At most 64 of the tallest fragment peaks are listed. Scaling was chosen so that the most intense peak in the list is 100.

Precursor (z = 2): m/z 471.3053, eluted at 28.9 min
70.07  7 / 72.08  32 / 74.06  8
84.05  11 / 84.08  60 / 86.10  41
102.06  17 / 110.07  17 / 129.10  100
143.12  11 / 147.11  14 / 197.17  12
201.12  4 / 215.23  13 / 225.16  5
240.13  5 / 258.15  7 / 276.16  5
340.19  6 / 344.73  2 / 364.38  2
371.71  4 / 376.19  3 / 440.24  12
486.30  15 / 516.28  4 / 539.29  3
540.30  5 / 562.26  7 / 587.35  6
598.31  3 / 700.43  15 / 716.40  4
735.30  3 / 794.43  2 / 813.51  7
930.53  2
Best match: KIITPLEK - 99%
Modifications: none
Chemical formula: C44H80N10O12
Monoisotopic mass: 940.5957 Da
Precursor mass error: +0.3 ppm
Share of listed intensity explained: 68%
Protein's organism: Plasmodium falciparum
Measured neutral mass: 940.596 Da
Peak annotations: immonium P at 70.07, immonium T at 74.06, immonium E-H2O at 84.05, immonium K-NH3 at 84.08, immonium L/I at 86.10, immonium E at 102.06, y1-H2O+ at 129.10, y1+ at 147.11, b2-NH3+ at 225.16, y2-H2O+ at 258.15, y2+ at 276.16, internal PLE at 340.19, y4+ at 486.30, y5+ at 587.35, y6+ at 700.43, y7+ at 813.51

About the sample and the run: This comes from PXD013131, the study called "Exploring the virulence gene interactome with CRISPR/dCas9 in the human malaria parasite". Sample origin: Plasmodium falciparum 3D7. Digested with trypsin. For these measurements the instrument was Q Exactive HF-X and fragmentation was done by HCD.